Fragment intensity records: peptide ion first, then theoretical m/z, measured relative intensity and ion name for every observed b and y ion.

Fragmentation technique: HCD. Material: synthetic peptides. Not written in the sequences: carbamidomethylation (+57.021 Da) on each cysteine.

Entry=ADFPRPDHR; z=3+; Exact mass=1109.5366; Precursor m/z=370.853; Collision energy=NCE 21
  ProductMz INTENSITY %  assignment
-----------------------------------
    175.119         7.0          y1
    187.071        18.0          b2
    312.178        56.0          y2
    334.140         2.0          b3
    340.683         3.0        y5++
    389.209        87.0        y6++
    462.744       100.0        y7++
    520.257        64.0        y8++
    524.258         3.0          y4

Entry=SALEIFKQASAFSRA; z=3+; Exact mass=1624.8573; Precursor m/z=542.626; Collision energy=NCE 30
  ProductMz INTENSITY %  assignment
-----------------------------------
    159.076        57.0          b2
    272.160        26.0          b3
    333.188        14.0          y3
    401.203        27.0          b4
    459.258         6.0        b8++
    480.257        58.0          y4
    483.262        35.0        y9++
    494.777         5.0        b9++
    514.287         9.0          b5
    551.294        37.0          y5
    556.796        57.0       y10++
    613.338        76.0       y11++
    638.326        63.0          y6
    661.356         5.0          b6
    677.859       100.0       y12++
    709.363        48.0          y7
    734.401        60.0       y13++
    769.920         5.0       y14++
    837.421        46.0          y8
    917.509         8.0          b8
    965.516        11.0          y9

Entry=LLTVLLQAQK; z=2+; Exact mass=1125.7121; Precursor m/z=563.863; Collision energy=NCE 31
  ProductMz INTENSITY %  assignment
-----------------------------------
    147.113        14.0          y1
    227.175        43.0          b2
    275.171         8.0          y2
    294.179         2.0        y5++
    328.223        14.0          b3
    346.208        19.0          y3
    350.721         3.0        y6++
    427.292         7.0          b4
    474.267        18.0          y4
    540.376         3.0          b5
    587.351        39.0          y5
    700.435        64.0          y6
    799.504        27.0          y7
    900.551       100.0          y8
   1013.635         8.0          y9

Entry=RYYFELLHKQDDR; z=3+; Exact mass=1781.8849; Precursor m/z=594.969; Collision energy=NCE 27
  ProductMz INTENSITY %  assignment
-----------------------------------
    175.119        33.3          y1
    290.146        77.8          y2
    399.696        33.3        y6++
    512.780        11.1        y8++
    533.231        22.2          y4
    561.790        22.2        b8++
    625.838        33.3        b9++
    661.326        33.3          y5
    747.380       100.0       b11++
    759.346        22.2          b5
    798.385        22.2          y6
    804.894        22.2       b12++
    872.430        22.2          b6
    985.514        33.3          b7

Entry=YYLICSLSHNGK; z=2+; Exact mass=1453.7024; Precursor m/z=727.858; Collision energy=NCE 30
  ProductMz INTENSITY %  assignment
-----------------------------------
    147.113         2.0          y1
    204.134         5.0          y2
    318.177        10.0          y3
    327.134       100.0          b2
    440.218        49.0          b3
    451.711        10.0        y8++
    455.236        13.0          y4
    508.253        13.0        y9++
    542.268        19.0          y5
    553.302         6.0          b4
    564.795        28.0       y10++
    646.327        14.0       y11++
    655.352         8.0          y6
    742.384        28.0          y7
    902.415        89.0          y8
   1000.481         2.0          b8
   1015.499        52.0          y9
   1128.583        44.0         y10
   1251.583         2.0         b10
   1291.646         4.0         y11

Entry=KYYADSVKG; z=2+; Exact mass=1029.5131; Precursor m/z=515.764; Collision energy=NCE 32
  ProductMz INTENSITY %  assignment
-----------------------------------
    204.134       100.0          y2
    292.166        17.4          b2
    303.203        13.0          y3
    390.235        26.1          y4
    455.229        13.0          b3
    505.262        13.0          y5
    526.266         8.7          b4
    576.299        34.8          y6
    641.293        21.7          b5
    728.325        21.7          b6
    739.362        91.3          y7
    827.393        47.8          b7
    902.425        73.9          y8

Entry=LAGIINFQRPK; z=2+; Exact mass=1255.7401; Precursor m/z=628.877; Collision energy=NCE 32
  ProductMz INTENSITY %  assignment
-----------------------------------
    147.113         4.0          y1
    185.128        28.0          b2
    242.150        79.0          b3
    244.166        14.0          y2
    355.234        31.0          b4
    395.222         5.0        y6++
    400.267        11.0          y3
    451.764        19.0        y7++
    468.318         3.0          b5
    508.306         6.0        y8++
    528.325        18.0          y4
    536.817        32.0        y9++
    572.335        27.0       y10++
    675.394        29.0          y5
    789.437        85.0          y6
    902.521       100.0          y7
   1013.589         7.0          b9
   1015.605         6.0          y8
   1072.626        34.0          y9
   1143.663         9.0         y10

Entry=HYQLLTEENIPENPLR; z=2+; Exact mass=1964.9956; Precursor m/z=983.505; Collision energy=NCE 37
  ProductMz INTENSITY %  assignment
-----------------------------------
    175.119        25.0          y1
    301.130       100.0          b2
    385.256        20.0          y3
    429.188        30.0          b3
    499.299        31.0          y4
    542.272        27.0          b4
    628.341         4.0          y5
    655.356         8.0          b5
    656.331         2.0       y11++
    725.394        56.0          y6
    838.478        13.0          y7
    885.446         3.0          b7
    952.521        19.0          y8
   1081.564        22.0          y9
   1128.532         4.0          b9
   1210.606        20.0         y10
   1311.654        47.0         y11
   1424.738        35.0         y12
   1537.822        26.0         y13
   1665.881        26.0         y14
   1828.944         9.0         y15

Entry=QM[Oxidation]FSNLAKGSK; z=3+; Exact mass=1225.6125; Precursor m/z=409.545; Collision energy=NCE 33
  ProductMz INTENSITY %  assignment
-----------------------------------
    147.113        34.8          y1
    210.134         6.1        y4++
    234.145        18.2          y2
    245.653         7.6        y5++
    276.101         7.6          b2
    291.166       100.0          y3
    302.195        10.6        y6++
    359.216        10.6        y7++
    402.732        43.9        y8++
    419.261        60.6          y4
    423.170         3.0          b3
    476.267        51.5        y9++
    490.298        92.4          y5
    510.202         1.5          b4
    540.761         3.0       b10++
    549.784         1.5       y10++
    603.382        34.8          y6
    624.245         6.1          b5
    717.425        24.2          y7
    804.457        27.3          y8

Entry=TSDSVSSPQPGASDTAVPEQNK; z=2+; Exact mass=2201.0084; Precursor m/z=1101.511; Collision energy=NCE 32
  ProductMz INTENSITY %  assignment
-----------------------------------
    189.087         2.0          b2
    261.156         4.0          y2
    304.114         3.0          b3
    389.214         5.0          y3
    391.146         6.0          b4
    490.214         2.0          b5
    518.257         2.0          y4
    615.310       100.0          y5
    657.320         8.0       y13++
    664.278         3.0          b7
    714.378         9.0          y6
    761.331         2.0          b8
    769.876         3.0       y15++
    785.415         3.0          y7
    813.392         1.0       y16++
    886.463         6.0          y8
    889.390         3.0          b9
    906.442         2.0       y18++
   1001.490         2.0          y9
   1088.522         6.0         y10
   1114.501         1.0         b12
   1159.559         1.0         y11
   1216.580         2.0         y12
   1313.633        43.0         y13
   1488.645         1.0         b16
   1538.745        21.0         y15
   1625.777         3.0         y16
   1712.809         5.0         y17

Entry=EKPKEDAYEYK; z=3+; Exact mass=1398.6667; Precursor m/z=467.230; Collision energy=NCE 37
  ProductMz INTENSITY %  assignment
-----------------------------------
    147.113        51.3          y1
    258.145         3.9          b2
    301.645         2.6        y4++
    310.176       100.0          y2
    355.198        15.8          b3
    439.219        17.1          y3
    523.245        17.1        y8++
    571.772        13.2        y9++
    602.282        21.1          y4
    673.319        17.1          y5
    788.346        13.2          y6
    917.389        22.4          y7
   1045.484        10.5          y8

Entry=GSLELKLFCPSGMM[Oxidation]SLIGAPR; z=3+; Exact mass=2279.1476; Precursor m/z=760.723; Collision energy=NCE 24
  ProductMz INTENSITY %  assignment
-----------------------------------
    175.119         6.0          y1
    258.145         5.0          b3
    272.172        38.0          y2
    343.209        18.0          y3
    357.219         2.0        y7++
    387.187        10.0          b4
    400.230       100.0          y4
    430.737         3.0        y8++
    496.257         5.0        y9++
    500.271        15.0          b5
    513.314        73.0          y5
    524.778         7.0        b9++
    573.305         3.0       b10++
    616.810        82.0       y12++
    626.398        17.0          y6
    645.332         4.0       b12++
    696.825        26.0       y13++
    710.852         4.0       b13++
    713.430        43.0          y7
    741.451        14.0          b7
    826.901         3.0       y15++
    827.885         3.0       b15++
    860.466        36.0          y8
    884.428         7.0       b16++
    888.519        36.0          b8
    890.949        10.0       y16++
    940.970         4.0       b17++
    947.491        13.0       y17++
    991.506         8.0          y9
   1012.012        10.0       y18++
   1048.550        70.0          b9
   1135.560         6.0         y11
   1232.634        27.0         b11
   1289.656        11.0         b12
   1420.696         6.0         b13

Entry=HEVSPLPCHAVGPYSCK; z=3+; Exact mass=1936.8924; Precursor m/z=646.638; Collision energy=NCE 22
  ProductMz INTENSITY %  assignment
-----------------------------------
    267.109        40.0          b2
    529.248        20.0        b9++
    564.766        40.0       b10++
    614.301        40.0       b11++
    638.284       100.0       y11++
    663.346        20.0          b6
    711.313        40.0          y6
    836.403        40.0       y15++
    900.924        20.0       y16++